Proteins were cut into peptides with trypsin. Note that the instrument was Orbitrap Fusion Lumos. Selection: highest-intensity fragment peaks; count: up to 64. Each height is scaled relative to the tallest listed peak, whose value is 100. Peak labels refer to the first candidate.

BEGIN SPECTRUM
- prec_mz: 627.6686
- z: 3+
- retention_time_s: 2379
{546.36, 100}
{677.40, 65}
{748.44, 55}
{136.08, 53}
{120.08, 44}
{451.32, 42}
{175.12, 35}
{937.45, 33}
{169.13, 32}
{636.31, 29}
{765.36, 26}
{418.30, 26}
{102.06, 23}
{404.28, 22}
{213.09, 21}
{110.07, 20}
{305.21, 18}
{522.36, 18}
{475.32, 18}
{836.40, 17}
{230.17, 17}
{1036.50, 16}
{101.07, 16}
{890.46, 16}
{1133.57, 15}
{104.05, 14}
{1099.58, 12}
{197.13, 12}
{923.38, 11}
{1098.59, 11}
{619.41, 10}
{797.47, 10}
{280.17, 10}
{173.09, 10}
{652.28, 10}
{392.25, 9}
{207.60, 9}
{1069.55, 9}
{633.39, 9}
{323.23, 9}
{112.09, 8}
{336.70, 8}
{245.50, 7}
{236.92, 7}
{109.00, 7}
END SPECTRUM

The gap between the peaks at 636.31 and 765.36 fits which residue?
Gap 129.05: glutamate (E), residue mass 129.04.

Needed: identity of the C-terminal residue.
R, arginine.

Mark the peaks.
101.07 (imm. Q), 102.06 (imm. E), 104.05 (imm. M), 112.09 (imm. R-NH3), 120.08 (imm. F), 169.13 (internal PV-CO), 173.09 (internal TA), 175.12 (y1), 197.13 (internal PV), 305.21 (cleaved tag), 404.28 (b1), 475.32 (b2), 546.36 (b3), 636.31 (y5), 677.40 (b4), 748.44 (b5), 765.36 (y6), 836.40 (y7), 937.45 (y8), 1036.50 (y9), 1133.57 (y10)

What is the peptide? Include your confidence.
(tmtpro)-VAAMAPVTAEGFQER 99%

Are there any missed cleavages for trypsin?
Zero missed sites.

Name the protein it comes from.
Cytoplasmic 60S subunit biogenesis factor ZNF622 (Znf622, Q91VY9), residues 36 to 50 (other genes whose proteins hold it: 1).

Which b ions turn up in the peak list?
b1, b2, b3, b4 and b5.